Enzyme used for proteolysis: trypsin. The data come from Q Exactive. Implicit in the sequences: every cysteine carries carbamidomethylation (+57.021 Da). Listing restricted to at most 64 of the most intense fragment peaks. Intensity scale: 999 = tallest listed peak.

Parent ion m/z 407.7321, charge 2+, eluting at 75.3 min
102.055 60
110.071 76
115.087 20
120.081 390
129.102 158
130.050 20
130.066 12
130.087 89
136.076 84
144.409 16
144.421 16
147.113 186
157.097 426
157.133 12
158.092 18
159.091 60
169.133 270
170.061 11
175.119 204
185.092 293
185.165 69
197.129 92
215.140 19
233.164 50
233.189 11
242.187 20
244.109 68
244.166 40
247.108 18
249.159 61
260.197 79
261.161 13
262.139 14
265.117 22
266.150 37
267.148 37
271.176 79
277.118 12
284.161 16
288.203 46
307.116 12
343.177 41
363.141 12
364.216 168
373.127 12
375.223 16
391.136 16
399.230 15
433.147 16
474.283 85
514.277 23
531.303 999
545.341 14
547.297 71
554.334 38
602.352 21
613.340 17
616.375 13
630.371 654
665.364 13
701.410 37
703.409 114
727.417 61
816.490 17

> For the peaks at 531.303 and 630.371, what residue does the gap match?
A residue mass of 99.068, that of valine (V), matches the observed gap of 99.068.

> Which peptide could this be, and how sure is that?
SPVGWLR
Match probability: 99%

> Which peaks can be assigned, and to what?
- a2, 157.097
- y1-NH3, 158.092
- imm W, 159.091
- int(PV-CO), 169.133
- y1, 175.119
- b2, 185.092
- int(PV), 197.129
- int(GW), 244.109
- b3-H2O, 266.150
- y2-NH3, 271.176
- b3, 284.161
- y2, 288.203
- int(VGW), 343.177
- y6++, 364.216
- y3, 474.283
- y4-NH3, 514.277
- y4, 531.303
- y5-NH3, 613.340
- y5, 630.371
- y6, 727.417

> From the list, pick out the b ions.
b2 and b3.

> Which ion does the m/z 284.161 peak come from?
For m/z 284.161, the assignment is b3: the first 3 residues (SPV), charge 1+.

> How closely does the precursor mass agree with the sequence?
The mass error is -0.1 ppm, as the calculated m/z is 407.7321.